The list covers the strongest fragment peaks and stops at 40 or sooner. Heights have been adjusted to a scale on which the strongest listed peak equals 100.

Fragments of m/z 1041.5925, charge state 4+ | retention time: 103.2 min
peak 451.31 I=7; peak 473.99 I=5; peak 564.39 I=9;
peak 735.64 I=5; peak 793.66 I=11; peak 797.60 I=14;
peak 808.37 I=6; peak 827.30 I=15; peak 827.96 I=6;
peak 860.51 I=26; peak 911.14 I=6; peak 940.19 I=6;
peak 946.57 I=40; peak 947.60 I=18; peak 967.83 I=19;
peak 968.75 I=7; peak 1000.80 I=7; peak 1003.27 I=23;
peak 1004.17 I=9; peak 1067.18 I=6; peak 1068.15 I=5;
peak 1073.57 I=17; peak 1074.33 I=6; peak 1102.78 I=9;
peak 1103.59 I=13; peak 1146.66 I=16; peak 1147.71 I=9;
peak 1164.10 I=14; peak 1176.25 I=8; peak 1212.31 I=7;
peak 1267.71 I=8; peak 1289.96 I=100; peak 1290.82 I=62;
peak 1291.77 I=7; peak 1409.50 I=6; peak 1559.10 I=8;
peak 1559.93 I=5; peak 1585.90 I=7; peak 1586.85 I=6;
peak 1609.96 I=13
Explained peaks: y1 = 451.31; y2 = 564.39; y6 = 946.57; y6 2+ = 473.99; y8 = 1146.66; y13 = 1585.90; y13 2+ = 793.66; b7 = 1073.57; b9 = 1267.71; b13 2+ = 797.60; b15 2+ = 911.14; b16 2+ = 967.83; b17 2+ = 1003.27; b19 2+ = 1067.18; b20 2+ = 1102.78; b21 2+ = 1176.25; b24 2+ = 1289.96; b27 2+ = 1409.50; b30 2+ = 1559.10; y6 13C = 947.60; y8 13C = 1147.71; y13 13C = 1586.85
Shortlist:
1) [TMTpro]-LLLADENGHVGGLNLLAAGAM[Oxidation]AGVPAASLVTPADVIK[TMTpro] (prob. 90%)
Modifications: a TMTpro tag on the N-terminus, oxidation on M21 and a TMTpro tag on K37
Matched intensity: 62%
Backbone bonds with an ion: 16 of 36
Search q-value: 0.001
Source protein: Electrogenic aspartate/glutamate antiporter SLC25A12, mitochondrial (SLC25A12, O75746)
Precursor neutral mass: 4162.341 Da

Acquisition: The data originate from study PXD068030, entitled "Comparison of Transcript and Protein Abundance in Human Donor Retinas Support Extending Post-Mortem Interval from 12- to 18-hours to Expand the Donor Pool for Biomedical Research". In terms of species, the sample is from Homo sapiens. Sample conditions: material: retina (macular punch inferior to fovea); mixed in multiplex: post-mortem interval 12 h and 18 h, 7 donors; fraction: high pH fraction 34% acetonitrile. Cleavage enzyme: trypsin. Fragmentation: CID; instrument: Orbitrap Eclipse. Fragment masses are of low resolution, good to about 0.5 m/z.